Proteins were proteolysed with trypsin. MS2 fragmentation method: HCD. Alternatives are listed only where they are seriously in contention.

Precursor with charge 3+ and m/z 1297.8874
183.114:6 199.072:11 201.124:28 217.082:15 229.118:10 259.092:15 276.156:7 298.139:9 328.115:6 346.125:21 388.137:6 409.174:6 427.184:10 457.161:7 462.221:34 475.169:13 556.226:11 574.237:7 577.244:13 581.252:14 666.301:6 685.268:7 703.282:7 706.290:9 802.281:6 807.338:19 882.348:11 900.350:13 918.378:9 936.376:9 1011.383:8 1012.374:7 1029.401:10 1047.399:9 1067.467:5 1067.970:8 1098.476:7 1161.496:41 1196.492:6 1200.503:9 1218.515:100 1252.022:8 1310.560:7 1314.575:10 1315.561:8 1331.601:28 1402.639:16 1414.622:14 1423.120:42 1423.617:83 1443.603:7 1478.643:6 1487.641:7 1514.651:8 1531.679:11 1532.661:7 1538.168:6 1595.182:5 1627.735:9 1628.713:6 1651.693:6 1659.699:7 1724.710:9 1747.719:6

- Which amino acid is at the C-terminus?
  K, that is, lysine.

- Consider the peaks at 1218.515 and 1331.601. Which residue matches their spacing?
  gap=113.086; residue=leucine or isoleucine (L/I); residue mass=113.084

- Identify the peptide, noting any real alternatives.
  EVSEEENTEPEVQEEKEETDEALGPQETEDGEEK - 99%

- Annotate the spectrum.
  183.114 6 unknown
199.072 11 int SE-H2O
201.124 28 a2
217.082 15 int SE
229.118 10 b2
259.092 15 int EE
276.156 7 y2
298.139 9 b3-H2O
328.115 6 int SEE-H2O
346.125 21 int SEE
388.137 6 int EEE
409.174 6 unknown
427.184 10 b4-H2O
457.161 7 unknown
462.221 34 y4
475.169 13 int SEEE
556.226 11 b5-H2O
574.237 7 b5
577.244 13 y5
581.252 14 y10++
666.301 6 y12++
685.268 7 b6-H2O
703.282 7 b6
706.290 9 y6
802.281 6 unknown
807.338 19 y7
882.348 11 unknown
900.350 13 b8-H2O
918.378 9 b8
936.376 9 y8
1011.383 8 unknown
1012.374 7 unknown
1029.401 10 b9-H2O
1047.399 9 b9
1067.467 5 y19++
1067.970 8 y19++ 13C
1098.476 7 unknown
1161.496 41 y10
1196.492 6 y21++
1200.503 9 y11-H2O
1218.515 100 y11
1252.022 8 y22-NH3++
1310.560 7 unknown
1314.575 10 y12-NH3
1315.561 8 unknown
1331.601 28 y12
1402.639 16 y13
1414.622 14 b25++
1423.120 42 y25++
1423.617 83 y25++ 13C
1443.603 7 unknown
1478.643 6 b26++
1487.641 7 y26++
1514.651 8 y14-NH3
1531.679 11 y14
1532.661 7 unknown
1538.168 6 y27++
1595.182 5 y28++
1627.735 9 unknown
1628.713 6 y15-H2O
1651.693 6 unknown
1659.699 7 y29++
1724.710 9 unknown
1747.719 6 unknown